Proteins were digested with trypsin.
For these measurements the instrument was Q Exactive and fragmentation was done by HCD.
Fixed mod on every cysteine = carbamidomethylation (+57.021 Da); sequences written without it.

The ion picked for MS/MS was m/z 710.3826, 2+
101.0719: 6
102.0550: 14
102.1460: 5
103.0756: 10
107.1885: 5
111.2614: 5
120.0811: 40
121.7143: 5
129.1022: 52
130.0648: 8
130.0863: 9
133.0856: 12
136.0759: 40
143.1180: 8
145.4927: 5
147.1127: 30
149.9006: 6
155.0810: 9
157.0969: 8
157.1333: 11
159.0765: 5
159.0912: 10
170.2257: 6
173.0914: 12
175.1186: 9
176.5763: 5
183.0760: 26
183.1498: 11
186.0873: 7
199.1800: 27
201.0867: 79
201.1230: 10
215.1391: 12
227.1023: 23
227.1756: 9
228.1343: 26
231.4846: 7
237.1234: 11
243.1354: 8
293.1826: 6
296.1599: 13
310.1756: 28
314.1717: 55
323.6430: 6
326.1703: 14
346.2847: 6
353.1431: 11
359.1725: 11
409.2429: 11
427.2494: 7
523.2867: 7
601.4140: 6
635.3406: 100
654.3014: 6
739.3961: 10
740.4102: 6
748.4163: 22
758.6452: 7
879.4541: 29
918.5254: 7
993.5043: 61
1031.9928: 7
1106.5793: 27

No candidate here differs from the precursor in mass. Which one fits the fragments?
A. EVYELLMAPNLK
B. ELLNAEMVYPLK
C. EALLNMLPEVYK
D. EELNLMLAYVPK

Answer: C, EALLNMLPEVYK.

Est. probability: 0.99
Peak assignments: a1 at 102.06, y1-H2O at 129.10, y1-NH3 at 130.09, Imm-Y at 136.08, y1 at 147.11, a2 at 173.09, b2-H2O at 183.08, LL-CO internal at 199.18, b2 at 201.09, PE internal at 227.10, LL internal at 227.18, LN internal at 228.13, b3-H2O at 296.16, y2 at 310.18, b3 at 314.17, PEV internal at 326.17, LNM internal at 359.17, y3 at 409.24, b4 at 427.25, b5-H2O at 523.29, y5 at 635.34, y6 at 748.42, y7 at 879.45, y8 at 993.50, y9 at 1106.58